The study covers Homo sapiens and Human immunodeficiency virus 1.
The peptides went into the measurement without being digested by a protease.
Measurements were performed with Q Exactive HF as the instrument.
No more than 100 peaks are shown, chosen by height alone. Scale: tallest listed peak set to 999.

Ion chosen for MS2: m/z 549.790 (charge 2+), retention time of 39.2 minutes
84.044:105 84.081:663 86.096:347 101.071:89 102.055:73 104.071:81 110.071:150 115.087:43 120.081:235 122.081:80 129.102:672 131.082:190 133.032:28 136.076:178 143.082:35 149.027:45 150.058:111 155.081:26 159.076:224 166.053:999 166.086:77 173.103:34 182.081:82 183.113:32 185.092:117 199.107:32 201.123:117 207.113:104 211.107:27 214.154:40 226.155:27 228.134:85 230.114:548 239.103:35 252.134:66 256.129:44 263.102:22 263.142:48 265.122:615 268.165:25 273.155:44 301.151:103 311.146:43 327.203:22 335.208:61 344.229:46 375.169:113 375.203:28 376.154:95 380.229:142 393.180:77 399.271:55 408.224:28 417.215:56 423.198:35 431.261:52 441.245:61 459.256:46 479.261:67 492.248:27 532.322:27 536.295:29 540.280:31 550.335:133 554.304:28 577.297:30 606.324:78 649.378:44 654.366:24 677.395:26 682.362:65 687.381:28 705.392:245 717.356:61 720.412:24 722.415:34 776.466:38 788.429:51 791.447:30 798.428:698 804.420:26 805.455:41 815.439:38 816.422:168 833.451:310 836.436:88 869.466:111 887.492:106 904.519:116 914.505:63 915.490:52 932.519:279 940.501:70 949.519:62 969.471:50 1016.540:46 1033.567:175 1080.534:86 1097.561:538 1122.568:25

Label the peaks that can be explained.
ion	m/z
y1 +M	150.06
y2 +L	263.14
y4 +PG	417.22
y7 +PRQ	798.43
y8 +A	869.47
y9 +A	940.50
b2 +SA	159.08
b3 +A	230.11
b4 +A	301.15
b6 +PR	554.30
b7 +Q	682.36
b9 +PG	836.44
b10 +L	949.52
b6-H2O	536.30
a2	131.08
a4	273.16
a7	654.37
PGL internal	268.17
PRQPGL internal	649.38
imm Q-NH3	84.04
imm L/I	86.10
imm Q	101.07

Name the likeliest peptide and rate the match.
SAAAPRQPGLM (99%)
Likely co-fragmented peptide: KSKDFVQVM(ox) (2+, m/z 549.29): y1 166.05, y2 265.12, b3 344.23, y3 393.18, b4 459.26, y4 492.25, b5 606.32, b6 705.39, b7 833.45, b8 932.52, y8 969.47